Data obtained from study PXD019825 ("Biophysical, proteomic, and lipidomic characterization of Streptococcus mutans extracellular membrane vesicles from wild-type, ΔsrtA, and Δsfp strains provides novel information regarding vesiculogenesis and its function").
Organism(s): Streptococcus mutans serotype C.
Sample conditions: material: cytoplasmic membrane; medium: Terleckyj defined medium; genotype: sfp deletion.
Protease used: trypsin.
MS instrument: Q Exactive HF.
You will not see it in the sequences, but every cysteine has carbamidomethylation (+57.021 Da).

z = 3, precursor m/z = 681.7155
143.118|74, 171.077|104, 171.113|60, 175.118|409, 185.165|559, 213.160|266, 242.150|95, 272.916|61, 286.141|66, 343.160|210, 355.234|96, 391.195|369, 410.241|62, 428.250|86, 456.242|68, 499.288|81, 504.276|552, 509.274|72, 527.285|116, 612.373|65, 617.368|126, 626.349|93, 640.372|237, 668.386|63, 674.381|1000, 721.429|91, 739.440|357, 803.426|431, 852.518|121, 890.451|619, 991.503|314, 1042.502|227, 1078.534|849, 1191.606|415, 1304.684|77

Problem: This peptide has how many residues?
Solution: Length: 20 residues.

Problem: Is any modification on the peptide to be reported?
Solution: Yes, it has deamidation on N3.

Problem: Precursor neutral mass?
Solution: 2042.125 Da, i.e. (m/z − 1.00728) × 3.

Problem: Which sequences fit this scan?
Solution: VLN(+0.98)GLGIAIISTSEGLLTDR, probability 0.90

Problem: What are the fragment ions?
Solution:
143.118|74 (GL-CO internal), 171.077|104 (unassigned), 171.113|60 (GL internal), 175.118|409 (y1), 185.165|559 (a2), 213.160|266 (b2), 242.150|95 (GIA internal), 272.916|61 (unassigned), 286.141|66 (LN(+0.98)G internal), 343.160|210 (N(+0.98)GLG internal), 355.234|96 (LGIA internal), 391.195|369 (y3), 410.241|62 (unassigned), 428.250|86 (unassigned), 456.242|68 (unassigned), 499.288|81 (unassigned), 504.276|552 (y4), 509.274|72 (unassigned), 527.285|116 (unassigned), 612.373|65 (unassigned), 617.368|126 (y5), 626.349|93 (unassigned), 640.372|237 (unassigned), 668.386|63 (b7), 674.381|1000 (y6), 721.429|91 (b8-H2O), 739.440|357 (b8), 803.426|431 (y7), 852.518|121 (b9), 890.451|619 (y8), 991.503|314 (y9), 1042.502|227 (unassigned), 1078.534|849 (y10), 1191.606|415 (y11), 1304.684|77 (y12)